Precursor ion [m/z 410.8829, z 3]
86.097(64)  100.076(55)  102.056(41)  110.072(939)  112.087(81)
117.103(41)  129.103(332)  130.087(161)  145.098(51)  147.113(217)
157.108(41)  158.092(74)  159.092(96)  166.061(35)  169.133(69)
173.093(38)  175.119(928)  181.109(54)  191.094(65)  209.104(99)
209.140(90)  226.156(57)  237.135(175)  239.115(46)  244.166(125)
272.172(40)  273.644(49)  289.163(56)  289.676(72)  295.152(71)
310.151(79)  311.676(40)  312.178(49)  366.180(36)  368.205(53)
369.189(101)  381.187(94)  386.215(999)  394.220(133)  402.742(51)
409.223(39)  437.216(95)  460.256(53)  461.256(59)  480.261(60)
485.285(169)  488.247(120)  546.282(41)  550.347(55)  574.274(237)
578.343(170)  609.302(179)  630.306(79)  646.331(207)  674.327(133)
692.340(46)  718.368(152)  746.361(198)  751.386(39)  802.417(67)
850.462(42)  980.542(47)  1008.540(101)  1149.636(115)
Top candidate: ATHAVEHVPNR (prob. 99%)
PTMs: none | Elemental formula: C52H83N19O16 | Calculated mass: 1229.6265 Da | Bond coverage: 9 of 10 | From protein: DUF6895 domain-containing protein (SRIMR7_36805, A0ABY3ZC97) | Protein positions: 130-140 | Organism: Streptomyces rimosus | Precursor neutral mass: 1229.627 Da | Stretches of unproven order: A1-T2
Explained peaks:
  102.056 immonium E
  110.072 immonium H
  112.087 immonium R-NH3
  145.098 a2
  157.108 y1-H2O
  158.092 y1-NH3
  173.093 b2
  175.119 y1
  181.109 internal-HA-CO
  209.104 internal-HA
  209.140 internal-HV-CO
  237.135 internal-HV
  239.115 internal-TH
  289.163 y2
  310.151 b3
  311.676 y5²⁺
  366.180 internal-VEH
  368.205 y3-H2O
  369.189 y3-NH3
  381.187 b4
  386.215 y3
  409.223 internal-THAV
  437.216 internal-HAVE
  461.256 y8²⁺
  480.261 b5
  485.285 y4
  609.302 b6
  718.368 a7
  746.361 b7
  751.386 y6
  850.462 y7

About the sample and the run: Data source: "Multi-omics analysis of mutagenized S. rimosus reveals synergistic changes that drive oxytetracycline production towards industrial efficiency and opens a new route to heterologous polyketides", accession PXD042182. The sample under study is from Streptomyces rimosus subsp. rimosus. Sample details: material: cells. Protease for the digest: trypsin. The instrument in this experiment was Q Exactive HF. Processing: isotope clusters collapsed and converted to charge 1; other peaks left as measured.